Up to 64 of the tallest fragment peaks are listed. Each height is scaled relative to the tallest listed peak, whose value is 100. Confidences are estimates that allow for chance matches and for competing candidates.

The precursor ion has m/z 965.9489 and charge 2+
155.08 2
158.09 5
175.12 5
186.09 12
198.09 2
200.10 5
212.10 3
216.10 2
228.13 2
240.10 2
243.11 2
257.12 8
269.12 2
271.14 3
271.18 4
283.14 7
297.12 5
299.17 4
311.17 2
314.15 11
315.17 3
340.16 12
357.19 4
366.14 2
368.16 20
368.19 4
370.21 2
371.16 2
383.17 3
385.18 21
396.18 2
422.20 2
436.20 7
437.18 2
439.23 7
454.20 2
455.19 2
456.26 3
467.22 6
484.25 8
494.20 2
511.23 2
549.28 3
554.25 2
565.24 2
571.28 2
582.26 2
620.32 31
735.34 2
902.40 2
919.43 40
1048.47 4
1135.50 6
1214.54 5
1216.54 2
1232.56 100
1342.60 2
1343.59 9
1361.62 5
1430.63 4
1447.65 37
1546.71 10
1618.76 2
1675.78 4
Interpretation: NAAGAVSQPSEPSDAITC[+57.0215]R, 99%
Formula: C77H127N25O31S | Theoretical neutral mass: 1929.8851 Da | Cleavages seen: 15 of 18 | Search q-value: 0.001 | Protein: Titin (TTN, A0A9F5I8Y1) | Protein's organism: Python bivittatus | Neutral mass: 1929.883 Da | Residues the ladder does not order: N1-A2, P12-S13, T17-C18
Ion assignments:
| m/z | ion |
|---|---|
| 1232.56 | y11 |
| 919.43 | y8 |
| 1447.65 | y13 |
| 620.32 | y5 |
| 385.18 | b5 |
| 368.16 | b5-NH3 |
| 186.09 | b2 |
| 314.15 | b4 |
| 1546.71 | y14 |
| 1343.59 | y12-NH3 |
| 257.12 | b3 |
| 484.25 | b6 |
| 436.20 | y3 |
| 467.22 | b6-NH3 |
| 1135.50 | y10 |
| 200.10 | internal AAG |
| 297.12 | b4-NH3 |
| 158.09 | a2 |
| 175.12 | y1 |
| 1214.54 | y11-H2O |
| 357.19 | a5 |
| 1048.47 | y9 |
| 1430.63 | y13-NH3 |
| 299.17 | internal AGAV |
| 271.14 | internal AAGA |
| 456.26 | a6 |
| 549.28 | y4 |
| 315.17 | internal VSQ |
| 902.40 | y8-NH3 |
| 228.13 | internal GAV |
| 1342.60 | y12-H2O |
| 371.16 | internal PSDA |
| 554.25 | b7-NH3 |
| 240.10 | b3-NH3 |
| 735.34 | y6 |
| 571.28 | b7 |
| 216.10 | internal SQ |
| 198.09 | internal SQ-H2O |

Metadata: The sample comes from Python bivittatus. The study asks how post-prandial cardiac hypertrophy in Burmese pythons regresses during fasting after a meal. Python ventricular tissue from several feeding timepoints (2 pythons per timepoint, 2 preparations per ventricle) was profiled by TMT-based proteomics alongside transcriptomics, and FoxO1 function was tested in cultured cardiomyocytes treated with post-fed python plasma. Experimental condition: material: heart ventricle tissue; mixed: pooled feeding timepoints (TMT multiplex). Peptides were generated by digestion with trypsin. Mass spectrometer used: Q Exactive HF-X. Where isotope peaks gave a fragment's charge, it was converted to its singly charged m/z.